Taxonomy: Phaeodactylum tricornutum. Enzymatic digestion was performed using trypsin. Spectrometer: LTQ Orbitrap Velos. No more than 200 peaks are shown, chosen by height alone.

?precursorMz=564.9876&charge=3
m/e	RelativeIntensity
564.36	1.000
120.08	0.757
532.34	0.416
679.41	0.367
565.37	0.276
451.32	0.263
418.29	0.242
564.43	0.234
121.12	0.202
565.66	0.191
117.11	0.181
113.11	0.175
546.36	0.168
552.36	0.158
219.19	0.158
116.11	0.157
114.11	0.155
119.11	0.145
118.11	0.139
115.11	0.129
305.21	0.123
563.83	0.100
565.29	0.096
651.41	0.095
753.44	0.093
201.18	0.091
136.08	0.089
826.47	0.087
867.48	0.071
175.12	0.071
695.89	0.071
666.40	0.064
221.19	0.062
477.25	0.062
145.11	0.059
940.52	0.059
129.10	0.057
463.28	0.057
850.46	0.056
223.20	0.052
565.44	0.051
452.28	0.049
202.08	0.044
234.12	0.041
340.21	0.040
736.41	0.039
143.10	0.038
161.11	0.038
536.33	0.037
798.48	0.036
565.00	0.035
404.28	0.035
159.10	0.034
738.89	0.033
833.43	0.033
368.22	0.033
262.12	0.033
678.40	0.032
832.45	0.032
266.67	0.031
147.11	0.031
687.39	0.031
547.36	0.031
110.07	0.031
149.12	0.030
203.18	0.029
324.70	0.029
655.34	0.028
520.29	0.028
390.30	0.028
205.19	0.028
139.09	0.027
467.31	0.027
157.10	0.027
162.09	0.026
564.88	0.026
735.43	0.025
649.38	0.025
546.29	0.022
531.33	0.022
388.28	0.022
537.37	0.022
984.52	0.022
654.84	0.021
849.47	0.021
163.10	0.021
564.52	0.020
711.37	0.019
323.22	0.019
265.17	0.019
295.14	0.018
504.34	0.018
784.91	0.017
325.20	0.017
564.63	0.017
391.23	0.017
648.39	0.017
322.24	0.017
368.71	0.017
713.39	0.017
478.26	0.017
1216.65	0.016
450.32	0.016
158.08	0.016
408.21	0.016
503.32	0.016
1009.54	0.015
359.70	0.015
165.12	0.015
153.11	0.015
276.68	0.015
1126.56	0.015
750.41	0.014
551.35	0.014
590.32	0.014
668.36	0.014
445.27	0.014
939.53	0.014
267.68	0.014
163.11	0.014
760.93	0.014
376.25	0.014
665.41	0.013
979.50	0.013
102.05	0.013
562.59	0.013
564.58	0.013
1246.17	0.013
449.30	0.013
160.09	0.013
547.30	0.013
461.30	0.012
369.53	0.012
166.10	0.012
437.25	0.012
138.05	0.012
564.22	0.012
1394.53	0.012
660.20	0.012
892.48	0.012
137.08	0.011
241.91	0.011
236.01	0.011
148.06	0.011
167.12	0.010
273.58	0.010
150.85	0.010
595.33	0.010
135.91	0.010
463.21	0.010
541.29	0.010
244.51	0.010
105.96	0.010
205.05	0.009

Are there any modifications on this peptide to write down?
Yes; an iTRAQ 8-plex tag on the N-terminus and an iTRAQ 8-plex tag on K9.

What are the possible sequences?
[iTRAQ8plex]-INFFNSNTK[iTRAQ8plex] - 0.99

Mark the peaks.
532.34	b2
679.41	b3
451.32	y1
418.29	b1
121.12	reporter ion
117.11	reporter ion
113.11	reporter ion
552.36	y2
116.11	reporter ion
114.11	reporter ion
119.11	reporter ion
118.11	reporter ion
115.11	reporter ion
305.21	tag ion
651.41	a3
753.44	y4
826.47	b4
867.48	y5
666.40	y3
940.52	b5
850.46	y5-NH3
202.08	internal NS
234.12	internal NF-CO
736.41	y4-NH3
798.48	a4
368.22	y4-H2O^2
262.12	internal NF
324.70	y3-H2O^2
390.30	a1
735.43	y4-H2O
649.38	y3-NH3
849.47	y5-H2O
295.14	internal FF
504.34	a2
325.20	y3-NH3^2
648.39	y3-H2O
1009.54	b6-H2O
276.68	y2^2
267.68	y2-H2O^2

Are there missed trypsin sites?
Count: 0.

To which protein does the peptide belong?
Ribosomal protein S2 (rps2, A0A6G7IUY6), residues 212 to 220.

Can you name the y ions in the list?
y1, y2, y3, y4 and y5.

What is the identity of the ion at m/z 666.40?
m/z 666.40 is assigned as y3, that is, the last 3 residues (NTK), charge 1+.